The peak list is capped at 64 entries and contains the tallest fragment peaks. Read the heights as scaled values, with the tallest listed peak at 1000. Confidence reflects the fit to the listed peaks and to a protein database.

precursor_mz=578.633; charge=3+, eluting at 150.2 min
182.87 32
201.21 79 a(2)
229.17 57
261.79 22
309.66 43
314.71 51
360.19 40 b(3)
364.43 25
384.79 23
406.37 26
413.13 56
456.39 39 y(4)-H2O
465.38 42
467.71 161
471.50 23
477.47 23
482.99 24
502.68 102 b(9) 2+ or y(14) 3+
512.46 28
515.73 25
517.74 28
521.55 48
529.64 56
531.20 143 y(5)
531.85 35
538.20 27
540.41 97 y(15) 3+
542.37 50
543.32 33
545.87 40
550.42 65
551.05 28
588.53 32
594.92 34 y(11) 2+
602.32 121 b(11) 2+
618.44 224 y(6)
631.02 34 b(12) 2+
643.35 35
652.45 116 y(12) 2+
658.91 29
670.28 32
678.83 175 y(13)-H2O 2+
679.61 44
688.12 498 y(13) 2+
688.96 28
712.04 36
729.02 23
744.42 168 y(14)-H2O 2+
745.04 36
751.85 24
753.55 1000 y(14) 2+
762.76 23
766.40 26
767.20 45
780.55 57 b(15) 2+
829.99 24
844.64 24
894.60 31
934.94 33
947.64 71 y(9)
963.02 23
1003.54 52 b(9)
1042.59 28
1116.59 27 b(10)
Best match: DLMADLKSELSGDLAR, 99%
PTMs: none
Calculated mass: 1732.8665 Da
Matched intensity: 65%
Bond coverage: 11 of 15
From protein: Annexin A6 (ANXA6, P79134)
Residues: 412-427

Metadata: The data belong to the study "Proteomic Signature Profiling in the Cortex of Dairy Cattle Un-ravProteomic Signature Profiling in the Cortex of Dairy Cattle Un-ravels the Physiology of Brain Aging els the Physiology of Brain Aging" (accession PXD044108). The sample derives from Bos taurus. Conditions of this sample: material: brain cortex; health: healthy; treatment: aged (16-24 years). The proteins underwent trypsin digestion. Data were collected with CID fragmentation on LTQ Orbitrap. Low-resolution MS/MS; allow 0.5 m/z on fragment masses.